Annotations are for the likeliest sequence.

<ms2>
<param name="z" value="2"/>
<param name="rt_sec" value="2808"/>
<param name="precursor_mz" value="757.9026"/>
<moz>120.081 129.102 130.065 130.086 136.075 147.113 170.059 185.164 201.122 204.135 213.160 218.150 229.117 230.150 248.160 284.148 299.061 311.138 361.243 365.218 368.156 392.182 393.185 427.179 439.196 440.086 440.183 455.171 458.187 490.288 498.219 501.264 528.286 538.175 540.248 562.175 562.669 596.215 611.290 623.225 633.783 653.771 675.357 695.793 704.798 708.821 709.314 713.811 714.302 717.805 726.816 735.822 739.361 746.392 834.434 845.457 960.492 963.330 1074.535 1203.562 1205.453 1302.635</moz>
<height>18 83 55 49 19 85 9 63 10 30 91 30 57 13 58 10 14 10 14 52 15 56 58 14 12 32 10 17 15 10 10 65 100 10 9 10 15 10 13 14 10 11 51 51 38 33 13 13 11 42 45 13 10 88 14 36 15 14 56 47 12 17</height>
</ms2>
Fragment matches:
y5	528.286
y6 +F	675.357
y7 +A	746.392
y8 +V	845.457
y9 +D	960.492
y10 +N	1074.535
y11 +E	1203.562
y12 +V	1302.635
b2 +VL	213.160
a2	185.164
int. VEND	458.187
immonium F	120.081
Proposed peptides: {"VLVENDVAFPANAR": "high, 99%"}
Modifications: none; Elemental formula: C67H107N19O21; Precursor mass error: +1.2 ppm; Protein's organism: Saccharomyces cerevisiae; Residues whose order the peaks leave open: V1-L2, P10-R14

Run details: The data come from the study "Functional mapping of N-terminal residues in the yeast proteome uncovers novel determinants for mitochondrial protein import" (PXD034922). The biological source of the sample is Saccharomyces cerevisiae. Conditions of this sample: strain: BY4741; material: cells; genotype: ARD1-protein A tagged; treatment: bait Ard1p (NatA); extract: IgG affinity purification of translating ribosomes (sel-TRAP). Cleavage enzyme: trypsin. Recorded with HCD fragmentation (instrument: Q Exactive).